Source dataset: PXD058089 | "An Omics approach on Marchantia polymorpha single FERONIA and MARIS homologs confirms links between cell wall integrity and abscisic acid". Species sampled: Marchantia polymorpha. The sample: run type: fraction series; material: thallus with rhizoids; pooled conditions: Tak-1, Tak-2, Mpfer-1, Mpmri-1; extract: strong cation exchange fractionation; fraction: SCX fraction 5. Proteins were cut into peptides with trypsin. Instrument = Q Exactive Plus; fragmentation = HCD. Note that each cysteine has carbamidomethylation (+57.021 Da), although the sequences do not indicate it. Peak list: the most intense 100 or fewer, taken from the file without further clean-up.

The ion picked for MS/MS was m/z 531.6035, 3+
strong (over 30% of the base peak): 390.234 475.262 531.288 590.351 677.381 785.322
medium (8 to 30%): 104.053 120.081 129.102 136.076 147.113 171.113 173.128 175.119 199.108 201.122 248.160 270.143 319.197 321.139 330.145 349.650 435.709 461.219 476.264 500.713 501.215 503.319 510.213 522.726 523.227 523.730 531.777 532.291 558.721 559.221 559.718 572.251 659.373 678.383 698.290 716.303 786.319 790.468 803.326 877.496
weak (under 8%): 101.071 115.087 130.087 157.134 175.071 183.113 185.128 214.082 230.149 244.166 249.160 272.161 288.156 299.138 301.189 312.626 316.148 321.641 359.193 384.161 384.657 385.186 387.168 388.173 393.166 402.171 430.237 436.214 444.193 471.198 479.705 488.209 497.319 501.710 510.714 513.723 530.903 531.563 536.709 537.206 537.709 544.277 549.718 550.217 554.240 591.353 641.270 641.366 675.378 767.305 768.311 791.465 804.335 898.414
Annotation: 147.113 -> y1 +K | 248.160 -> y2 +T | 319.197 -> y3 +A | 390.234 -> y4 +A | 503.319 -> y5 +L | 590.351 -> y6 +S | 677.381 -> y7 +S | 790.468 -> y8 +L | 877.496 -> y9 +S | 199.108 -> b2 +TP | 330.145 -> b3 +M | 387.168 -> b4 +G | 444.193 -> b5 +G | 572.251 -> b6 +Q | 716.303 -> b8 +SG | 803.326 -> b9 +S | 129.102 -> y1-H2O | 130.087 -> y1-NH3 | 230.149 -> y2-H2O | 301.189 -> y3-H2O | 659.373 -> y7-H2O | 554.240 -> b6-H2O | 641.270 -> b7-H2O | 698.290 -> b8-H2O | 785.322 -> b9-H2O | 898.414 -> b10-H2O | 171.113 -> a2 | 157.134 -> int LA-CO | 173.128 -> int SL-CO | 175.071 -> int SS | 183.113 -> int SL-H2O | 185.128 -> int LA | 201.122 -> int SL | 270.143 -> int SLS-H2O | 272.161 -> int SLA | 288.156 -> int SLS | 359.193 -> int SSLA | 471.198 -> int PMGGQ | 101.071 -> imm Q | 104.053 -> imm M | 591.353 -> y6 iso1 | 678.383 -> y7 iso1 | 786.319 -> b9-H2O iso1 | 791.465 -> y8 iso1 | 804.335 -> b9 iso1
Possible identities:
* TPMGGQSGSLSSLAATK [0.98]
Molecular formula: C65H113N19O25S | Mass error: +0.7 ppm | Bonds covered: 14 of 16 | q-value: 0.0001 | Order not fixed by the main ion series: T1-P2, S7-G8